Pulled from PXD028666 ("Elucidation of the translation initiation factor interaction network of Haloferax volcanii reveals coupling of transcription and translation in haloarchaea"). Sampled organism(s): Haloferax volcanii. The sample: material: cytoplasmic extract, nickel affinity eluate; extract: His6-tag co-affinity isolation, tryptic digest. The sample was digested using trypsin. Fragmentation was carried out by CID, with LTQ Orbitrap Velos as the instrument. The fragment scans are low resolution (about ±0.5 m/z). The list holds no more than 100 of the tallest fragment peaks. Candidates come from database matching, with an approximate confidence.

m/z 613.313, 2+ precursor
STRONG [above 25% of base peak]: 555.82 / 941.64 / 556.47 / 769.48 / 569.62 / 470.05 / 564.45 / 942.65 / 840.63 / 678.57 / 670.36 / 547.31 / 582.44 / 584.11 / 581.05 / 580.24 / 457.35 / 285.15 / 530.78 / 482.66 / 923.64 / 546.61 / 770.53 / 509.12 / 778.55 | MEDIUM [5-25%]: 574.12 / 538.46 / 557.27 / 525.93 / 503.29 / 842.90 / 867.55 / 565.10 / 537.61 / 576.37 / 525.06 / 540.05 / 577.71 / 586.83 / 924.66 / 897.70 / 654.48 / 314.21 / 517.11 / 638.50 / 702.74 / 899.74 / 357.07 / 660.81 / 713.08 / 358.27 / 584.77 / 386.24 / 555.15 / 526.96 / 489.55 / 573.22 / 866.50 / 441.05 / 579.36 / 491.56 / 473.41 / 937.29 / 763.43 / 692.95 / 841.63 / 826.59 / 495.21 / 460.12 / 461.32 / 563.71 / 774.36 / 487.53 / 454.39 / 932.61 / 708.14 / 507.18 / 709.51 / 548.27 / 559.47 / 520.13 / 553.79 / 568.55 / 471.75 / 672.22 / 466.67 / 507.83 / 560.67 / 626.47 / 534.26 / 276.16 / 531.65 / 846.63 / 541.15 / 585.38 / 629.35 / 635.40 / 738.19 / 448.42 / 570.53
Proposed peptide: DGDRLLVATHE
Est. probability: 99%
Lower-ranked matches: none
PTMs: none
Formula: C51H84N16O19
Theoretical neutral mass: 1224.6099 Da
Matched intensity: 28%
Backbone bonds with an ion: 6 of 10
Annotation:
m/z 285.15: y2
m/z 386.24: y3
m/z 457.35: y4
m/z 556.47: y5
m/z 470.05: y8 2+
m/z 555.82: y10 2+
m/z 670.36: b6
m/z 769.48: b7
m/z 840.63: b8
m/z 941.64: b9
m/z 770.53: b7 iso1
m/z 841.63: b8 iso1
m/z 942.65: b9 iso1